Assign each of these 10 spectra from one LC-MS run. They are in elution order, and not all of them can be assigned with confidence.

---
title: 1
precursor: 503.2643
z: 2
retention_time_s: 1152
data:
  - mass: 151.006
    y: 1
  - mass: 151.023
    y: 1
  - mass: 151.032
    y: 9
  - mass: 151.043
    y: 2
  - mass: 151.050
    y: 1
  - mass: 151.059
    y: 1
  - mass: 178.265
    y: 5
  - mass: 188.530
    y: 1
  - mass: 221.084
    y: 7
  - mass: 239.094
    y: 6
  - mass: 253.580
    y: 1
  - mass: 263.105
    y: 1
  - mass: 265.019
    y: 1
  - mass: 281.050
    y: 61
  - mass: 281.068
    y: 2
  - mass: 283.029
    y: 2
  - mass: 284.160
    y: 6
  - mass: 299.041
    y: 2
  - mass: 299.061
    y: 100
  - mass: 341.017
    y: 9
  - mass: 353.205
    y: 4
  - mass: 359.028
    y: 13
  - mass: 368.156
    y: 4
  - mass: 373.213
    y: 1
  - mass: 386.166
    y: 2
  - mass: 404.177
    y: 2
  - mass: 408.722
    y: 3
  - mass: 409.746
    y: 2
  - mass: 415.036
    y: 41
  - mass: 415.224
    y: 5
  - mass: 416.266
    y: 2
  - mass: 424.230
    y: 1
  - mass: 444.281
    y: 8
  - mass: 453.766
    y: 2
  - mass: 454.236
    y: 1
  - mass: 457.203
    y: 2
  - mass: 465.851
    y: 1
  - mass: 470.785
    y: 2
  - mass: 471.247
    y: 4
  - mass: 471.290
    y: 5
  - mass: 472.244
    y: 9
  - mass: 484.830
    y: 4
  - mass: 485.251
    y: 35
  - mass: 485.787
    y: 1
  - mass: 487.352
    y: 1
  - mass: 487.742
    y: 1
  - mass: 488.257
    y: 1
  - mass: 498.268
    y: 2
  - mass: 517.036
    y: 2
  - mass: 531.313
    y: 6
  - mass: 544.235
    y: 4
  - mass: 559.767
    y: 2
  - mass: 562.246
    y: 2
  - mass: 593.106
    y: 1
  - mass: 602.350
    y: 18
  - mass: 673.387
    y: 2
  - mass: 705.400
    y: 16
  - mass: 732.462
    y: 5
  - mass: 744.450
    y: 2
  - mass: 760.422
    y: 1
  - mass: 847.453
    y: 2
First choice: GTSSAASSPLK
Confidence: 75%
Close rivals: SSASAASLSKP, 15%
The evidence is split between these peptides.
Annotation, assuming the first:
- b5-18, 386.17
- b5, 404.18
- y9-18^2+, 415.22
- y9^2+, 424.23
- y4, 444.28
- b6-18, 457.20
- y5, 531.31
- b7-18, 544.24
- b7, 562.25
- y6, 602.35
- y7, 673.39
- y8, 760.42
- y9, 847.45

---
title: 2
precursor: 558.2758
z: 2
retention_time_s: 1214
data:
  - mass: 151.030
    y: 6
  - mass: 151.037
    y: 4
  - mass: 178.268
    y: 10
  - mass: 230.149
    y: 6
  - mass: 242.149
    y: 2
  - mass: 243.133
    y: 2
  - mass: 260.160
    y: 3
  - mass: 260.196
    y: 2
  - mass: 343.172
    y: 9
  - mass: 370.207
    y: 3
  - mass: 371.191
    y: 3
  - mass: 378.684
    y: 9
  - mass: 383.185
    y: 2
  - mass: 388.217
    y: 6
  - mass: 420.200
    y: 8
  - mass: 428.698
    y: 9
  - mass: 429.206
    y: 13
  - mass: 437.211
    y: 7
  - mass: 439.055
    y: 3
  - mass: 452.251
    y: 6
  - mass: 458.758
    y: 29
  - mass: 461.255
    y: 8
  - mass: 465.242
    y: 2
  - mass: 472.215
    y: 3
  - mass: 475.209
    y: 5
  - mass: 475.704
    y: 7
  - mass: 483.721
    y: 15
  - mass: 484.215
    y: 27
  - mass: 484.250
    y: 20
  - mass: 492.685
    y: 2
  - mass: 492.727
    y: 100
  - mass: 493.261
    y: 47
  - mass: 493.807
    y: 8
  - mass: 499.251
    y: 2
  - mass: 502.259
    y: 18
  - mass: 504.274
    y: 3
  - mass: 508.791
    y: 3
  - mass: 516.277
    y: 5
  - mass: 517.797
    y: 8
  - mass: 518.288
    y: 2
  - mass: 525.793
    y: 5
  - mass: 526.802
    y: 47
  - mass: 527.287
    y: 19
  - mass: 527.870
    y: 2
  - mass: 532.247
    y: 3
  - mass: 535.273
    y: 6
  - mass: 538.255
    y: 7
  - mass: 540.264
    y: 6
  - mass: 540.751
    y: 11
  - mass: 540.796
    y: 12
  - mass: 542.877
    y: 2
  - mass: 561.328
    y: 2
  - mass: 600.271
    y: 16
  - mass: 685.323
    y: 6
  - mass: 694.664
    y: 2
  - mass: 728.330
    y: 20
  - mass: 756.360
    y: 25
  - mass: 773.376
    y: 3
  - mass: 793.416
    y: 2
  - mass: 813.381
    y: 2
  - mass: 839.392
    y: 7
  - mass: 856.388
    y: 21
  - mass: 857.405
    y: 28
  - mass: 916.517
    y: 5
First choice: DAREQQQQI
Confidence: 99%
Annotation:
- y2-18, 242.15
- y2-17, 243.13
- y2, 260.16
- b3, 343.17
- y3-18, 370.21
- y3-17, 371.19
- y3, 388.22
- b7^2+, 428.70
- y7^2+, 465.24
- b4, 472.22
- b8-18^2+, 483.72
- b8-17^2+, 484.22
- b8^2+, 492.73
- y4-17, 499.25
- y4, 516.28
- b5, 600.27
- b6, 728.33
- y6, 773.38
- b7, 856.39

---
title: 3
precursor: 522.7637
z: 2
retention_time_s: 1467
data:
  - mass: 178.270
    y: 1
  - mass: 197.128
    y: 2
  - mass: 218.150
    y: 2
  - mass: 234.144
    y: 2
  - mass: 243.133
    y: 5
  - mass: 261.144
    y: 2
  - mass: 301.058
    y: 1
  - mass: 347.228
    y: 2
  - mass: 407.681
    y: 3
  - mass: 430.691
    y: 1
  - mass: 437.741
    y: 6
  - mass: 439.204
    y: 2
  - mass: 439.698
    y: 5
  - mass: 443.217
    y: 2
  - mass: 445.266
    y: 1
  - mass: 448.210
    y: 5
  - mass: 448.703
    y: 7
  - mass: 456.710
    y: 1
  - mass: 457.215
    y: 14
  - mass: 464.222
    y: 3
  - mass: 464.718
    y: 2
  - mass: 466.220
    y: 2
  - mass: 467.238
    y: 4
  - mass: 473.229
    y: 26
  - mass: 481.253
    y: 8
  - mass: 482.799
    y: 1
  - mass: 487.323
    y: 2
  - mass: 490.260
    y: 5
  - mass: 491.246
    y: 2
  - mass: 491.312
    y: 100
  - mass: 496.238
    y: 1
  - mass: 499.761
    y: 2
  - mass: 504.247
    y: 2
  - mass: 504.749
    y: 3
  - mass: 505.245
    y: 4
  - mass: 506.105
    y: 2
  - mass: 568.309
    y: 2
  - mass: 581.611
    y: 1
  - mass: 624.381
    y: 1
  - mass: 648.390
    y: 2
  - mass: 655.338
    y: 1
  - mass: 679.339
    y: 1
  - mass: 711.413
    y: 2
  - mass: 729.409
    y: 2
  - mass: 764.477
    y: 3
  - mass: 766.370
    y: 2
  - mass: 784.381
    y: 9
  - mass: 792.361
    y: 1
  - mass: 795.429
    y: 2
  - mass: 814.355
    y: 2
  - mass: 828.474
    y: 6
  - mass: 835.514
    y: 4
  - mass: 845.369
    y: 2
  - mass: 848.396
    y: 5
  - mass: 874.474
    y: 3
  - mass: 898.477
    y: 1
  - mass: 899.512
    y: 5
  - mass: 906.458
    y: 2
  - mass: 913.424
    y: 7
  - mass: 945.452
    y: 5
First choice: VPKENSEEL
Confidence: 99%
Annotation:
- b2, 197.13
- y2-18, 243.13
- y2, 261.14
- b8-18^2+, 448.21
- b8-17^2+, 448.70
- b8^2+, 457.22
- y8-18^2+, 464.22
- y8-17^2+, 464.72
- y8^2+, 473.23
- b5, 568.31
- b6, 655.34
- b7-18, 766.37
- b7, 784.38
- y7, 848.40
- b8, 913.42
- y8, 945.45

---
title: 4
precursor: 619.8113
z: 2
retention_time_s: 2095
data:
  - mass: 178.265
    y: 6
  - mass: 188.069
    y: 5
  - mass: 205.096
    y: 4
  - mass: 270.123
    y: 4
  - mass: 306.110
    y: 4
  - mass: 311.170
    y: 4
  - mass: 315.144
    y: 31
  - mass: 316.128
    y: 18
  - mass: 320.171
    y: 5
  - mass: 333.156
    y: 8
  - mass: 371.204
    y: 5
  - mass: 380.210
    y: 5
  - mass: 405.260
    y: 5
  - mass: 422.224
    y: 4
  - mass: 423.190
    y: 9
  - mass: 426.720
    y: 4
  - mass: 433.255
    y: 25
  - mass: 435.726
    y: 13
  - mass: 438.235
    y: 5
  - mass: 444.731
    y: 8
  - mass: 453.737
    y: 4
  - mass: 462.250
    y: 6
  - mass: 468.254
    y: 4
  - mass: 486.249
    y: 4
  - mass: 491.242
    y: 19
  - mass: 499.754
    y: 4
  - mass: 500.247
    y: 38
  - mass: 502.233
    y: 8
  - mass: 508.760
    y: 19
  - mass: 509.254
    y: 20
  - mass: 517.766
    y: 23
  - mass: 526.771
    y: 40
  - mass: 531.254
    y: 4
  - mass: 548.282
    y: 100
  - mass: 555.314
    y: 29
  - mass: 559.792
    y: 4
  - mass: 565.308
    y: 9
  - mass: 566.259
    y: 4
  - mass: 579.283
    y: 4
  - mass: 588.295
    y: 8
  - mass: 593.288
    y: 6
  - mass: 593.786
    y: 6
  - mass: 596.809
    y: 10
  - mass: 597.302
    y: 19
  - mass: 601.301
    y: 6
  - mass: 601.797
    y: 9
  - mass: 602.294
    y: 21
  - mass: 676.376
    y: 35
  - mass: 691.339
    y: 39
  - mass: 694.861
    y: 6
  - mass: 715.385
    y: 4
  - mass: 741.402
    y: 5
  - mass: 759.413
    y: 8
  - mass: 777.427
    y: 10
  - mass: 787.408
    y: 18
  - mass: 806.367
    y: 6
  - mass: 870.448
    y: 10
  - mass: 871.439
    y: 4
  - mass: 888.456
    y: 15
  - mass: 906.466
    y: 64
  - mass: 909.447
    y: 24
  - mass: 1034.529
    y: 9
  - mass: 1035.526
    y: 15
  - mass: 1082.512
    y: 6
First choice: RYLDKTEQW
Confidence: 99%
Annotation:
- y1, 205.10
- y2-18, 315.14
- y2-17, 316.13
- b2, 320.17
- y2, 333.16
- b6-18^2+, 380.21
- a3, 405.26
- b3, 433.26
- b7-18^2+, 444.73
- b7^2+, 453.74
- b8-18^2+, 508.76
- b8-17^2+, 509.25
- b8^2+, 517.77
- b4-17, 531.25
- b4, 548.28
- b5, 676.38
- y5, 691.34
- b6-18, 759.41
- b6, 777.43
- y6, 806.37
- b7-18, 888.46
- b7, 906.47
- b8, 1034.53
- y8, 1082.51

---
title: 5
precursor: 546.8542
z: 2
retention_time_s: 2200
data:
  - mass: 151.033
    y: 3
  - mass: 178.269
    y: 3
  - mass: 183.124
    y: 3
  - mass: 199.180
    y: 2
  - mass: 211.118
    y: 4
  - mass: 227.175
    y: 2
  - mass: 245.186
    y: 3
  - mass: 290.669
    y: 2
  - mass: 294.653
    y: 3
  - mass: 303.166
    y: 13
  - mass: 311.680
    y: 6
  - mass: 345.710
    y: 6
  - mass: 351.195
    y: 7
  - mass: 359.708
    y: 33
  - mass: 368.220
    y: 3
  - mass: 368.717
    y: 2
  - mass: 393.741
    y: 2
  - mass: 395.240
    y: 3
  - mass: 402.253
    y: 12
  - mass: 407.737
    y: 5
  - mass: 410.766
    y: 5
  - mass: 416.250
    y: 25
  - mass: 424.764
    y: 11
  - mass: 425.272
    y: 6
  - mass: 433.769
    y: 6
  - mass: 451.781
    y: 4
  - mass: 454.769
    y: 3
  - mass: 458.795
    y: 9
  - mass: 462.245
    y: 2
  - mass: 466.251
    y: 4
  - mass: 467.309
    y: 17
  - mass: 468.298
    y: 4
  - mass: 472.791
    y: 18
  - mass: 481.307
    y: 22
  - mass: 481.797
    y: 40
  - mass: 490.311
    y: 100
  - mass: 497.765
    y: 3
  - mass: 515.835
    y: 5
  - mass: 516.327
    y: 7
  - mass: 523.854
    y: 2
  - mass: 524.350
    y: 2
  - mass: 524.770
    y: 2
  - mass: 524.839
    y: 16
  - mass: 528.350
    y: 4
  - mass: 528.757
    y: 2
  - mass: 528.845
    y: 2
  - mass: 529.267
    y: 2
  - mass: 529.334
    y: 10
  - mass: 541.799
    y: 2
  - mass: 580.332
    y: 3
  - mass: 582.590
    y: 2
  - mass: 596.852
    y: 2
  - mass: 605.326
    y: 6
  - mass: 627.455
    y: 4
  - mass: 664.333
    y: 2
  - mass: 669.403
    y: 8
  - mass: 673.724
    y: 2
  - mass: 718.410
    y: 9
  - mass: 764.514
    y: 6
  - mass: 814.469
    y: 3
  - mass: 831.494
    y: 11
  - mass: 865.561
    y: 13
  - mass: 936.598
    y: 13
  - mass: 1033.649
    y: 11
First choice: RATHRLLLL
Confidence: 99%
Annotation:
- b2-17, 211.12
- y2-18, 227.18
- y2, 245.19
- b5-17^2+, 303.17
- b5^2+, 311.68
- b6-17^2+, 359.71
- b6^2+, 368.22
- b7-17^2+, 416.25
- b7^2+, 424.76
- b4, 466.25
- b8-17^2+, 472.79
- b8^2+, 481.31
- b5-17, 605.33
- y5, 627.46
- b6-17, 718.41
- y6, 764.51
- b7-17, 831.49
- y7, 865.56
- y8, 936.60

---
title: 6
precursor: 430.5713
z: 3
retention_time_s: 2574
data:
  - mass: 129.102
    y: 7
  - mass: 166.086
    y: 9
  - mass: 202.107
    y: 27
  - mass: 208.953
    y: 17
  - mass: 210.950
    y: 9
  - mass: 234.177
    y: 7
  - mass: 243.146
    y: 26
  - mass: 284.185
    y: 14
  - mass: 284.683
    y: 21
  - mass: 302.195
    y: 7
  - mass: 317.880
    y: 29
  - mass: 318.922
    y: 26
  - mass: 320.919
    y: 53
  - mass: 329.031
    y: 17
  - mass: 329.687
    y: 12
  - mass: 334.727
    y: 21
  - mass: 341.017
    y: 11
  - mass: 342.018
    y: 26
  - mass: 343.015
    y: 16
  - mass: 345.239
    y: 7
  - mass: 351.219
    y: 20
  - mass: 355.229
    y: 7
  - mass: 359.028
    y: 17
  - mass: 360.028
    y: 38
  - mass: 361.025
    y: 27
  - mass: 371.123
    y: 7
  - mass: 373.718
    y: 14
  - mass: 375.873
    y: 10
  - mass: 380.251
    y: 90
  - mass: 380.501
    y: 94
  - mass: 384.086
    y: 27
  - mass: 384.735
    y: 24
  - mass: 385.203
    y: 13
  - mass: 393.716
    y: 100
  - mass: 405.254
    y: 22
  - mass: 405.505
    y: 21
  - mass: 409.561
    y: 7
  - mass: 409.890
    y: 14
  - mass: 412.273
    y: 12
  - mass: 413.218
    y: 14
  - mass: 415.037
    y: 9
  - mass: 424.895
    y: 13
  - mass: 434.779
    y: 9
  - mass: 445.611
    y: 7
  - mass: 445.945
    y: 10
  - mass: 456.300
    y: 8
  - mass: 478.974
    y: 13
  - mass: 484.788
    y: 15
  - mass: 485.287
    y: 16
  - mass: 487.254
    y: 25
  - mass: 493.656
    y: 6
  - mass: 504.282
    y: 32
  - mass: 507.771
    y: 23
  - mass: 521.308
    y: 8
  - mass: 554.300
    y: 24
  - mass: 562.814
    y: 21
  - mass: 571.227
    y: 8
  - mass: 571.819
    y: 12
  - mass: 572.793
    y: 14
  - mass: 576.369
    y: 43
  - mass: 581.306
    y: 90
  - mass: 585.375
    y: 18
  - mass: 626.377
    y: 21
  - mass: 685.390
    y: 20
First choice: KFLDAGHKLNF
Confidence: 99%
Annotation:
- y1, 166.09
- y5^2+, 329.69
- b7^2+, 385.20
- y7^2+, 393.72
- p-17^3+, 424.90
- b4-17, 487.25
- b4, 504.28
- y9^2+, 507.77
- y4, 521.31
- b10-17^2+, 554.30
- b10^2+, 562.81
- y10-17^2+, 572.79
- y10^2+, 581.31

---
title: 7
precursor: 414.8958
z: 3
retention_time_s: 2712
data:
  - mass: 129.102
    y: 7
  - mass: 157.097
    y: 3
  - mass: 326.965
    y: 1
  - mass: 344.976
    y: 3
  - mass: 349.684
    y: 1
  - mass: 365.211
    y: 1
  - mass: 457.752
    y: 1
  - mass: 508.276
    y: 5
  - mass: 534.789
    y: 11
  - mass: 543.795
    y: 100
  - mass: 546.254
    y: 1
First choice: GVATYTDKLFK
Confidence: 90%
Annotation:
- a2, 129.10
- b2, 157.10
- y7^2+, 457.75
- y8^2+, 508.28
- y9-18^2+, 534.79
- y9^2+, 543.80

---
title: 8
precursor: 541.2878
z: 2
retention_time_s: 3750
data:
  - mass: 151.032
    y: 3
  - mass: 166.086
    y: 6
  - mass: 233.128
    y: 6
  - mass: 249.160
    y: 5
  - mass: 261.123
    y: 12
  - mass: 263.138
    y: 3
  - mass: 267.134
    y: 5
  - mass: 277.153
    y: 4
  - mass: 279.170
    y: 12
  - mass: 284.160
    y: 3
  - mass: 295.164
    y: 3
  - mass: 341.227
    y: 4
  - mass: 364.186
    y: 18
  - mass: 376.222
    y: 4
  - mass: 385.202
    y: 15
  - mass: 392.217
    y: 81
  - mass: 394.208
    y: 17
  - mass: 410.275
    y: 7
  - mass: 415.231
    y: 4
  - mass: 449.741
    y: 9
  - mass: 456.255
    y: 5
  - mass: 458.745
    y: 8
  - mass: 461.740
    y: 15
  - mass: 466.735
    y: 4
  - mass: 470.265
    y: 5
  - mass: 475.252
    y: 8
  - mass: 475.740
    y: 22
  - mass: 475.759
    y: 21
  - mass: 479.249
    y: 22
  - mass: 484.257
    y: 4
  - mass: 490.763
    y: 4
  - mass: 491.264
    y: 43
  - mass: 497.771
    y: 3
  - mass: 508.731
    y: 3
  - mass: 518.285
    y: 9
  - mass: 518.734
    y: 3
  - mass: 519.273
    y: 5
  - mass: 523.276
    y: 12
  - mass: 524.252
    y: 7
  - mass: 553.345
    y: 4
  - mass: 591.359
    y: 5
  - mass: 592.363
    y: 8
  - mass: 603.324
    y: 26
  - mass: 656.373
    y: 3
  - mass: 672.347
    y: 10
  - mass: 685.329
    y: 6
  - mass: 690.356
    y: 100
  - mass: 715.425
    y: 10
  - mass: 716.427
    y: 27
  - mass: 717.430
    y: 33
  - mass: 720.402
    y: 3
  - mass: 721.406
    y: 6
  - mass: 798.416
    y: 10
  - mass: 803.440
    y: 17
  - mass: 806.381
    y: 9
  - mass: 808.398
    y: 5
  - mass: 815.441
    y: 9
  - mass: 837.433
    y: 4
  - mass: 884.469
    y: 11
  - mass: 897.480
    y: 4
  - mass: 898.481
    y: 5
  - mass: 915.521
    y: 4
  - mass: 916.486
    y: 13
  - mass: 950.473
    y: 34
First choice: RAIDFSPYL
Confidence: 99%
Annotation:
- int(PY-28), 233.13
- int(PY), 261.12
- y2-18, 277.15
- y2, 295.16
- b3, 341.23
- b7-18^2+, 385.20
- y3, 392.22
- b7^2+, 394.21
- b4, 456.26
- b8-18^2+, 466.74
- b8^2+, 475.74
- y4, 479.25
- b5, 603.32
- b6-18, 672.35
- b6, 690.36
- b8, 950.47

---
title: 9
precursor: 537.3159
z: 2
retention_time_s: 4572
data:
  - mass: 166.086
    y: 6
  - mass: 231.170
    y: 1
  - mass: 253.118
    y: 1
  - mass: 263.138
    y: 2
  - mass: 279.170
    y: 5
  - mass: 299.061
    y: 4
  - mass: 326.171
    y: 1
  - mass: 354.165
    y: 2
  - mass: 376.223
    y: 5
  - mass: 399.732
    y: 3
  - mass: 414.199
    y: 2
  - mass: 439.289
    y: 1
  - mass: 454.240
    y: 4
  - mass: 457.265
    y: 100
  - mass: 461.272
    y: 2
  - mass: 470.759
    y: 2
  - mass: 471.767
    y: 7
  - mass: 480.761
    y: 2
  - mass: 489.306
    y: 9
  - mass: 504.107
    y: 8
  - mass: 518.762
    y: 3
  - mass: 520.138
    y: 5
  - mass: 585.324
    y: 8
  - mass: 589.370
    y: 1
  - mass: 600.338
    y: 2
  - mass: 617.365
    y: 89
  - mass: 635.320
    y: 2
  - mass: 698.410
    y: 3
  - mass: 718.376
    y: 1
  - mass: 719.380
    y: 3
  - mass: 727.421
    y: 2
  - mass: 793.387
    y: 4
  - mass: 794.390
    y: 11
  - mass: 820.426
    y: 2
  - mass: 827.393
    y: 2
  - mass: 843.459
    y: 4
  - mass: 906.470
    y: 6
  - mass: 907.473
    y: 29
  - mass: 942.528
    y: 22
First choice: VYILQPEVI
Confidence: 99%
Annotation:
- y2, 231.17
- b2, 263.14
- int(PEV), 326.17
- b3, 376.22
- y4, 457.27
- b4, 489.31
- y5, 585.32
- a5, 589.37
- b5-17, 600.34
- b5, 617.37
- y6, 698.41
- b7, 843.46
- b8, 942.53

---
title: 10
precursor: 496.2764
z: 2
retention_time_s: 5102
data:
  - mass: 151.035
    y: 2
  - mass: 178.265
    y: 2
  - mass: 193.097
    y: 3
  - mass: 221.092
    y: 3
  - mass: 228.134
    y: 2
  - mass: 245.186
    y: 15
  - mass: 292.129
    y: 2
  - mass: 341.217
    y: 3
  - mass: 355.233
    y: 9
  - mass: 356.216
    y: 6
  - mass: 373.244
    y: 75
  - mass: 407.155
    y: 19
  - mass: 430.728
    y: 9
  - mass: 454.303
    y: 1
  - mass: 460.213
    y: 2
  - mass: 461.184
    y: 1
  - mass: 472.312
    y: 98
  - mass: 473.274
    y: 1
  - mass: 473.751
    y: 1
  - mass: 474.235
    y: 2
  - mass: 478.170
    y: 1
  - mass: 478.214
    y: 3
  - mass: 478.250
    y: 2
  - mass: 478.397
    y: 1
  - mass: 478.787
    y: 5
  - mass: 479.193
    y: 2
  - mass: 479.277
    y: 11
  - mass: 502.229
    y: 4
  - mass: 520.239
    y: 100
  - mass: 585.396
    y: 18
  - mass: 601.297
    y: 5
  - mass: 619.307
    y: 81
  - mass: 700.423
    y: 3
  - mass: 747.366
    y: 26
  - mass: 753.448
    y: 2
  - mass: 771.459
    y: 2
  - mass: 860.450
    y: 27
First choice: GYADIVQLL
Confidence: 99%
Annotation:
- a2, 193.10
- b2, 221.09
- int(VQ), 228.13
- y2, 245.19
- b3, 292.13
- int(IVQ), 341.22
- y3-18, 355.23
- y3-17, 356.22
- y3, 373.24
- b4, 407.16
- y4-18, 454.30
- y4, 472.31
- b5-18, 502.23
- b5, 520.24
- y5, 585.40
- b6-18, 601.30
- b6, 619.31
- y6, 700.42
- b7, 747.37
- y7-18, 753.45
- y7, 771.46
- b8, 860.45

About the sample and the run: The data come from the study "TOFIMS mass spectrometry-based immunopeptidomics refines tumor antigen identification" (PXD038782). Sample from Homo sapiens. The study implements ion mobility timsTOF mass spectrometry for immunopeptidomics of HLA-presented peptides and compares it with orbitrap-based immunopeptidomics on benign and malignant primary samples of solid tissue and hematological origin. Benign tissue immunopeptidomes were used to build reference databases and to identify tumor antigens. HLA class I and II immunoaffinity purification (W6/32, Tü39, L243); peptides analysed in technical replicates on nanoElute-timsTOF Pro in PASEF mode with CID, or on Ultimate 3000-Orbitrap Fusion Lumos with CID/HCD, 90 min gradient. No protease digestion was performed before the peptides were measured. Fragmentation technique: CID.